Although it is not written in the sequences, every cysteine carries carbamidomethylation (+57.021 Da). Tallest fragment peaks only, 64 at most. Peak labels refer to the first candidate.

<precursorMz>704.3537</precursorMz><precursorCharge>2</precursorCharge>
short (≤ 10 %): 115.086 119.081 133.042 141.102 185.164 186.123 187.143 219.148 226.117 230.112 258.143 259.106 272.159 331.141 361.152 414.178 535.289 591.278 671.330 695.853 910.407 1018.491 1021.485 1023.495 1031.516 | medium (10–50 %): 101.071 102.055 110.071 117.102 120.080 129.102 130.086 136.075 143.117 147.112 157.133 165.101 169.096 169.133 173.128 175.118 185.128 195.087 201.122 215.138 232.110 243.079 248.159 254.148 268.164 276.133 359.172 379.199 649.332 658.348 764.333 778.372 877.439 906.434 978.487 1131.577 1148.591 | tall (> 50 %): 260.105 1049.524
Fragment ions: 147.112 (y1 +K), 248.159 (y2 +T), 379.199 (y3 +M), 535.289 (y5 +GV), 649.332 (y6 +N), 778.372 (y7 +E), 877.439 (y8 +V), 978.487 (y9 +T), 1049.524 (y10 +A), 1148.591 (y11 +V), 260.105 (b2 +VC), 359.172 (b3 +V), 129.102 (y1-18), 130.086 (y1-17), 1031.516 (y10-18), 232.110 (a2), 173.128 (TV-28 internal), 201.122 (TV internal), 254.148 (VAT-18 internal), 272.159 (VAT internal), 331.141 (CVA internal), 102.055 (E immonium), 133.042 (C(cam) immonium)
Potential peptides: {"VCVATVENGVMTK": "near certain"}
Formula: C58H102N16O20S2
Calculated mass: 1406.6898 Da
Precursor mass error: +2.2 ppm
Matched intensity: 50%
Protein: isocitrate dehydrogenase (NADP(+)) (IDH2, A0A671WT70)
Location: 492-504
Neutral mass: 1406.693 Da

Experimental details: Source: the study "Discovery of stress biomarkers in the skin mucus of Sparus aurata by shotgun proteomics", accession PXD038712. Sample origin: Sparus aurata. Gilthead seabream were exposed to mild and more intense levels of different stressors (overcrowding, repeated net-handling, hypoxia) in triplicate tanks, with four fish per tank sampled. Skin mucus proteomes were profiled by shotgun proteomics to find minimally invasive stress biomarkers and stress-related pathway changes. Sample details: material: skin mucus; treatment: hypoxia. Peptides were generated by digestion with trypsin. Mass spectrometer used: Q Exactive.